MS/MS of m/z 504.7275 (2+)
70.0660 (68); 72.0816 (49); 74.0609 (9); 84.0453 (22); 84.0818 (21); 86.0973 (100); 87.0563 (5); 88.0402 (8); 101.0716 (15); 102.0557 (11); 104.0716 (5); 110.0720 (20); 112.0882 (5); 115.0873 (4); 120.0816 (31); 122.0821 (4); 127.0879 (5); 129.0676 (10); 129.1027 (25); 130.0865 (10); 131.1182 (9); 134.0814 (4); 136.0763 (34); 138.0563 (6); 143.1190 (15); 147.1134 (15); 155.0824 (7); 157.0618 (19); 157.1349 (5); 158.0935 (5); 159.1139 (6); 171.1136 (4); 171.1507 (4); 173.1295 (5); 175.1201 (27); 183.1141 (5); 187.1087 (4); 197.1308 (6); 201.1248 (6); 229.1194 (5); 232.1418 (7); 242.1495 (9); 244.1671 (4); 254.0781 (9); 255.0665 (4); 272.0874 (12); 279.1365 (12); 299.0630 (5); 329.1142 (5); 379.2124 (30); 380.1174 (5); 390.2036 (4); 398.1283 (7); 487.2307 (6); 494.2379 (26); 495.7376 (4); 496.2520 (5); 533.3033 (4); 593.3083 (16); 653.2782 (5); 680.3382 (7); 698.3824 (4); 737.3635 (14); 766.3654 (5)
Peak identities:
- y1, 175.1201
- y2, 232.1418
- y3, 379.2124
- y4, 494.2379
- y5, 593.3083
- y6, 680.3382
- y7, 737.3635
- b1, 157.0618
- b2, 272.0874
- b3, 329.1142
- y1-NH3, 158.0935
- b2-H2O, 254.0781
- b2-NH3, 255.0665
- b4-H2O, 398.1283
- a1, 129.0676
- immonium V, 72.0816
- immonium Q-NH3, 84.0453
- immonium D, 88.0402
- immonium Q, 101.0716
- immonium R-NH3, 112.0882
- immonium F, 120.0816
Possible identities:
1. (fo)-QDGSVDFGR: 0.85
PTMs: formylation on the N-terminus; Theoretical neutral mass: 1007.4308 Da; Precursor mass error: +9.5 ppm; Cleavages seen: 8 of 8; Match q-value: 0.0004; Organism: Homo sapiens; Measured neutral mass: 1007.440 Da

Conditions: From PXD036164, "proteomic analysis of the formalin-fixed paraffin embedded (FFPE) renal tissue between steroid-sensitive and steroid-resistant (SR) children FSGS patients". Species sampled: Homo sapiens. FFPE sections deparaffinized (xylene, ethanol series), lysed/reduced/alkylated at 99°C, trypsin digested, C18 desalted; EASY-nLC 1200 C18 75 min gradient on Q Exactive HF-X, DDA, HCD. Sample conditions: material: kidney biopsy, formalin-fixed paraffin-embedded; clinical group: focal segmental glomerulosclerosis (children). Protein cleavage by trypsin. Precursor fragmentation: HCD.